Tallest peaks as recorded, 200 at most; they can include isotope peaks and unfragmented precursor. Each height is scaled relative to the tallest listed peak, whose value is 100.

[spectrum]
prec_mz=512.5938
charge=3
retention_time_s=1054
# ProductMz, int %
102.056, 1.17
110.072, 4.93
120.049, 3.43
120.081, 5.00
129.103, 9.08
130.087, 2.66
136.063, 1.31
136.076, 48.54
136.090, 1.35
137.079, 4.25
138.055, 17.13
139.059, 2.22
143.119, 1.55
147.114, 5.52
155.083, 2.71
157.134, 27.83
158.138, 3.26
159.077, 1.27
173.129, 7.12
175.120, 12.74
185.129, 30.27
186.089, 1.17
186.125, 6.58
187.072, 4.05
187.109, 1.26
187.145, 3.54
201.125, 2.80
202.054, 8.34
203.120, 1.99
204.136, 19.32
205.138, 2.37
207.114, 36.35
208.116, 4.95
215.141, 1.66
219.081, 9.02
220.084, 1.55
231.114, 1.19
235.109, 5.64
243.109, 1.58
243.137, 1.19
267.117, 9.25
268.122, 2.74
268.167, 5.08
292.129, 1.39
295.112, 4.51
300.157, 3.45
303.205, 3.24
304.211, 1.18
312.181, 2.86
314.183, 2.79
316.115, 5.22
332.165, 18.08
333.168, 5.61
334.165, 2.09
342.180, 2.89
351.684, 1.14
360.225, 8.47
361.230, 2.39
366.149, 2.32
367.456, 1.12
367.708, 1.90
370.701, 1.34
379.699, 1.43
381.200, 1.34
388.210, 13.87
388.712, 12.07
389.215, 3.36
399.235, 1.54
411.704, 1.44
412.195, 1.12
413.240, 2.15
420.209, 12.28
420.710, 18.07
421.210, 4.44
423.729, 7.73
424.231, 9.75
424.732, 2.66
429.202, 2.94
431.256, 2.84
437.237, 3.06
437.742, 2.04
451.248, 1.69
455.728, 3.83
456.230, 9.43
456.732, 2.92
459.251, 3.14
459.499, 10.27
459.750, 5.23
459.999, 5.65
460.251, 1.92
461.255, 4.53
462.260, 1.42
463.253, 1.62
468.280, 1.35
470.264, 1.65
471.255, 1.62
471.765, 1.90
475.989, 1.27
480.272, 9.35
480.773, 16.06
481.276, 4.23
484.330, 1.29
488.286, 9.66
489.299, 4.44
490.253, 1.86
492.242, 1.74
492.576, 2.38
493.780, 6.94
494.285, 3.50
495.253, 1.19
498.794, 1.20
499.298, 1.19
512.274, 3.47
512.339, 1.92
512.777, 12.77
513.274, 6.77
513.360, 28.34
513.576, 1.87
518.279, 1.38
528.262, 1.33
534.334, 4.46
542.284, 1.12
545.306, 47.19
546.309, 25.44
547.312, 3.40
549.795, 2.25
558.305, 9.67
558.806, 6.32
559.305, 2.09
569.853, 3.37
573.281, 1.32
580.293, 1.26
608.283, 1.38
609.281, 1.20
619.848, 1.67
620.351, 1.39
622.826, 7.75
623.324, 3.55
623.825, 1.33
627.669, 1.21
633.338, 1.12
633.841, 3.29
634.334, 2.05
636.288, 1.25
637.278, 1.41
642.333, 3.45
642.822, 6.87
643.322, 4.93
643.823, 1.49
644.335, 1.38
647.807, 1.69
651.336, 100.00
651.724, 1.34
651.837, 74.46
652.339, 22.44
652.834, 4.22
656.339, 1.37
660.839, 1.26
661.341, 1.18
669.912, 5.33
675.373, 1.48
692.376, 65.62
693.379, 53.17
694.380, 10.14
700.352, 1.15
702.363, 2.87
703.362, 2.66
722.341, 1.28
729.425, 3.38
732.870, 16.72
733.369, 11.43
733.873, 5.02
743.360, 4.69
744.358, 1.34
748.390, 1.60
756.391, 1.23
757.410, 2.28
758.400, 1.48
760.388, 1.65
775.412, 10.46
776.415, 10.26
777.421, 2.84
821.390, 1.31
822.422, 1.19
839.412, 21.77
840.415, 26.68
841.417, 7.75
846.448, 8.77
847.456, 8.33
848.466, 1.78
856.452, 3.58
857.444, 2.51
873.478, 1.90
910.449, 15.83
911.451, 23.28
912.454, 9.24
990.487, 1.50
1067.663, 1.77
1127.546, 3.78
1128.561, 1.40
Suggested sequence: AYGEEIIYERHR
Estimated confidence: almost certain
Molecular formula: C68H102N20O21
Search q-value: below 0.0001
Peak labels: y10++ = 651.336, y10++ iso1 = 651.837, imm Y = 136.076, a2 = 207.114, y10++ iso2 = 652.339, y11++ = 732.870, y1 = 175.120, y11++ iso1 = 733.369, y8++ = 558.305, y9++ = 622.826, y7++ = 493.780, y10-NH3++ = 642.822, y8++ iso1 = 558.806, b2 = 235.109, int. GEE = 316.115, y11++ iso2 = 733.873, a2 iso1 = 208.116, imm H = 110.072, y10-NH3++ iso1 = 643.322, y5-NH3 = 743.360, imm Y iso1 = 137.079, y6-NH3 = 856.452, y9++ iso1 = 623.324, y7++ iso1 = 494.285, y10-H2O++ = 642.333, y6++ = 437.237, int. GEEI = 429.202, y2 = 312.181, y8-NH3++ = 549.795, y8++ iso2 = 559.305, y6++ iso1 = 437.742, y6 = 873.478, y5 = 760.388, y10-NH3++ iso2 = 643.823, b3 = 292.129, y3 = 468.280, y5-NH3 iso1 = 744.358, y9++ iso2 = 623.825, y4-NH3 = 580.293, imm E = 102.056
Probable co-eluting peptide: IAM[+15.9949]FGGAGVGK, charge 2, m/z 512.27; its peaks: y1 = 147.114, b2 = 185.129, y2 = 204.136, y3 = 303.205, b3 = 332.165, y4 = 360.225, y6 = 488.286, y7 = 545.306, y8 = 692.376, y9 = 839.412, y10 = 910.449

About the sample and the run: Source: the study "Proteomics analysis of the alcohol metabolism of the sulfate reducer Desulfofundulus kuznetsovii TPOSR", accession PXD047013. Sample origin: Desulfofundulus sp. TPOSR. Conditions of this sample: strain: TPOSR (DSM 110707); genome: GCF_011393055.1; material: cells; treatment: lactate (20 mM) as electron donor; time: mid-exponential phase. Protein digestion was performed with trypsin. Spectra were recorded on Orbitrap Exploris 480 using HCD fragmentation.